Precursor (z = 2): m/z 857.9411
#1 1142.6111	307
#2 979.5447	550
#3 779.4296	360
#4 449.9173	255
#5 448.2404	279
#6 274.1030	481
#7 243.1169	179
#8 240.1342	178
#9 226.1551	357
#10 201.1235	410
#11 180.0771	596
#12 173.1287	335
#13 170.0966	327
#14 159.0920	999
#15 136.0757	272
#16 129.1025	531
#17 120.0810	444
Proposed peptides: {"ISGEWYSIFLASDVK": 0.50, "ISGEWYSIFVASDIK": 0.40}
Assignments, taking the likeliest candidate:
| m/z | ion |
|---|---|
| 120.0810 | imm F |
| 129.1025 | y1-H2O |
| 136.0757 | imm Y |
| 159.0920 | imm W |
| 173.1287 | a2 |
| 201.1235 | b2 |
| 240.1342 | b3-H2O |
| 274.1030 | int(SGE) |
| 448.2404 | y4 |
| 779.4296 | y7 |
| 979.5447 | y9 |
| 1142.6111 | y10 |

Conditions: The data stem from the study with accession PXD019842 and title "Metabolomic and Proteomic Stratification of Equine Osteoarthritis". Organism of origin: Equus caballus. Recorded for this sample: material: synovial fluid; extract: ProteoMiner depleted. Enzymatic digestion was performed using trypsin. What were the spectra measured on? Q Exactive.